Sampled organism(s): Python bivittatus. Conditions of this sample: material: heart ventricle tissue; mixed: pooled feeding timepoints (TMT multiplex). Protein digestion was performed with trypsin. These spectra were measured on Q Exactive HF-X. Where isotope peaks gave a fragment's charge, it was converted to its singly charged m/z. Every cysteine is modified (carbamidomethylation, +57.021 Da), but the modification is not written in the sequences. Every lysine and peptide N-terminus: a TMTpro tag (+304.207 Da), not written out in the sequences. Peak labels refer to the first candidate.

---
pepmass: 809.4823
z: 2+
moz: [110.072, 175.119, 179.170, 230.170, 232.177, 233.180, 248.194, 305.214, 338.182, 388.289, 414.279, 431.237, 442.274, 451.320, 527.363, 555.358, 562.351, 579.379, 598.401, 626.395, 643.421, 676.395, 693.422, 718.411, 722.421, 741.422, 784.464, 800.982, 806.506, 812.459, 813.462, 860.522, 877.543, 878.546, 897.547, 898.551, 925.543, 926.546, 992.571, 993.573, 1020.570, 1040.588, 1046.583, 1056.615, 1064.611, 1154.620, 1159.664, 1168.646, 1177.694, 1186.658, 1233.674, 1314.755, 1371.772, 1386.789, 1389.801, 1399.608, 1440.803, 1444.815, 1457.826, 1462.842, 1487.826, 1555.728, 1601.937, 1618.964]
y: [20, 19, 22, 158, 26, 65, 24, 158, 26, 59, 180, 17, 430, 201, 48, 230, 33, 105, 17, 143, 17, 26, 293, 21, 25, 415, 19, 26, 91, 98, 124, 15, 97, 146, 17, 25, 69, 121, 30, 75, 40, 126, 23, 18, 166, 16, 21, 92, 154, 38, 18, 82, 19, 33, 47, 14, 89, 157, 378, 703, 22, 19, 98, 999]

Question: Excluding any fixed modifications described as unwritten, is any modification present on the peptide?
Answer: No reportable modification.

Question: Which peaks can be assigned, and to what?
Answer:
  110.072 H immonium
  305.214 whole tag
  414.279 a1
  442.274 b1
  451.320 y1
  527.363 a2
  555.358 b2
  562.351 y2-NH3
  579.379 y2
  598.401 a3
  626.395 b3
  676.395 y3-NH3
  693.422 y3
  741.422 b4
  784.464 a5
  806.506 y4
  812.459 b5
  860.522 y5-NH3
  877.543 y5
  897.547 a6
  925.543 b6
  992.571 y6
  1046.583 y7-NH3
  1159.664 y8-NH3

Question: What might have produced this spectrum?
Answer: HLADAINQK - secure, 99%

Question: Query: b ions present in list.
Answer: b1, b2, b3, b4, b5 and b6.

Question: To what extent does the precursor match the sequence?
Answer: Error in ppm: +0.3 (calculated m/z 809.4820).